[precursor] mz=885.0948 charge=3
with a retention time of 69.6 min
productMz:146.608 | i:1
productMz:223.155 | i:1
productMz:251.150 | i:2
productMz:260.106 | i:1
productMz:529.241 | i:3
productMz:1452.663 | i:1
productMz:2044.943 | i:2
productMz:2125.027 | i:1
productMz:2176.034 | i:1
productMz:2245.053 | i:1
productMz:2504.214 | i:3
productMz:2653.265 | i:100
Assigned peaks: 2125.027 -> y(18) | 251.150 -> b(2) +HL | 529.241 -> b(4) +YD | 2176.034 -> b(18) | 2504.214 -> b(21) +SLQ | 260.106 -> y(2)-18 | 2044.943 -> b(17)-18 | 2245.053 -> b(19)-18 | 223.155 -> a(2) | 2653.265 -> p
Sequence: HLYDPKM[+15.9949]QTDKPFDQTTISLQM, toss-up, 60%
Precursor neutral mass: 2652.263 Da

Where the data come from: Biological source: Homo sapiens. Experimental condition: run type: fraction series; strain: SK-N-MC expressing HLA-A*02:01; material: cells; health: Ewing sarcoma; treatment: untreated; extract: HLA class I peptides (bb7.2 immunoprecipitation); fraction: 6. Keep in mind that nobody digested this sample with a protease before measuring it. For these measurements the instrument was Orbitrap Fusion.